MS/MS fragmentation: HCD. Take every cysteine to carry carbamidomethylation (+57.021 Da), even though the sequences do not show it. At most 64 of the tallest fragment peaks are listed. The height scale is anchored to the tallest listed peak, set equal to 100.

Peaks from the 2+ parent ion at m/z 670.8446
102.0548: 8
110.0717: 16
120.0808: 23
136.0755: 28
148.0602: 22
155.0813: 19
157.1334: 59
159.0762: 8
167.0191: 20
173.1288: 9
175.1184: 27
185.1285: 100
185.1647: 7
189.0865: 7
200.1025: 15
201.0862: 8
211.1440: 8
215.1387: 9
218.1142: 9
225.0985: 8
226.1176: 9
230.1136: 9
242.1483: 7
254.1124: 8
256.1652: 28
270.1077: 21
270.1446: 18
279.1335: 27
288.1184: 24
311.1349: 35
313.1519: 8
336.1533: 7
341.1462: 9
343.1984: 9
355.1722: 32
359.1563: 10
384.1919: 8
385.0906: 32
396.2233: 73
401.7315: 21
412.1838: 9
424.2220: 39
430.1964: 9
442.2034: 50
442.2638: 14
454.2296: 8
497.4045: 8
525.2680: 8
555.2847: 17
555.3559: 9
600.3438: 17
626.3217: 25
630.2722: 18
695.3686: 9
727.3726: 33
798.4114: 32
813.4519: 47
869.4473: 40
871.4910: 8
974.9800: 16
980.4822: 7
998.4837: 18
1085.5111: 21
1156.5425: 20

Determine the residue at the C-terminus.
Alanine (A)

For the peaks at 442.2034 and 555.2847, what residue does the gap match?
Difference 113.0813, in line with leucine or isoleucine (L/I) (residue mass 113.0841).

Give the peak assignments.
218.11  y2
355.17  y3
442.20  y4
555.28  y5
626.32  y6
727.37  y7
798.41  y8
869.45  y9
998.48  y10
1085.51  y11
1156.54  y12
185.13  b2
256.17  b3
343.20  b4
200.10  y2-H2O
201.09  y2-NH3
980.48  y10-H2O
454.23  b5-H2O
525.27  b6-H2O
157.13  a2
159.08  internal-AS
225.10  internal-SH
230.11  internal-AAS
270.11  internal-ASE-H2O
288.12  internal-ASE
359.16  internal-AASE
102.05  imm E
110.07  imm H

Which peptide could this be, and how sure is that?
LAASEAATAISHQA
How sure: firm, 99%